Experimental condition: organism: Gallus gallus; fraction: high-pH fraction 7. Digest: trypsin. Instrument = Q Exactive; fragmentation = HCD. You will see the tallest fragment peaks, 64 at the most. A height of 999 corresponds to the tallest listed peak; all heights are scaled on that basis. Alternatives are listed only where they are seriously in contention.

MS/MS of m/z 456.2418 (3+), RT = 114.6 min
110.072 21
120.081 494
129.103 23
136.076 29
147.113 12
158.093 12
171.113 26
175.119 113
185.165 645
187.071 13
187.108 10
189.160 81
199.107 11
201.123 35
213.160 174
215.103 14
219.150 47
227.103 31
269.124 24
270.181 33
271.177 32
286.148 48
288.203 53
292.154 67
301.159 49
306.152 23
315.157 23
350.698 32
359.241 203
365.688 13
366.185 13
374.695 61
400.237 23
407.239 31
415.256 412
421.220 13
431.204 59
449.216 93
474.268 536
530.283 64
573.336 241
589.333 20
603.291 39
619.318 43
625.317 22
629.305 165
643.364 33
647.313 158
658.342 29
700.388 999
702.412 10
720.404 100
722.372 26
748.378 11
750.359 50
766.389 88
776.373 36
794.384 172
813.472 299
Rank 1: ERYPTFVDALR [secure]
Mods: none | Monoisotopic mass: 1365.7041 Da | Bond coverage: 8 of 10 | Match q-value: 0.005
Assignments:
ion	m/z
y1	175.12
y2	288.20
y3	359.24
y4	474.27
y5	573.34
y6	720.40
b2	286.15
b3	449.22
b5	647.31
b6	794.38
y1-NH3	158.09
y2-NH3	271.18
b2-NH3	269.12
b3-H2O	431.20
b5-H2O	629.31
b5-H2O++	315.16
b6-H2O	776.37
a3	421.22
a5	619.32
a6	766.39
int(PT-CO)	171.11
int(DA)	187.07
int(VD-CO)	187.11
int(PT)	199.11
int(VD)	215.10
imm. F	120.08
imm. Y	136.08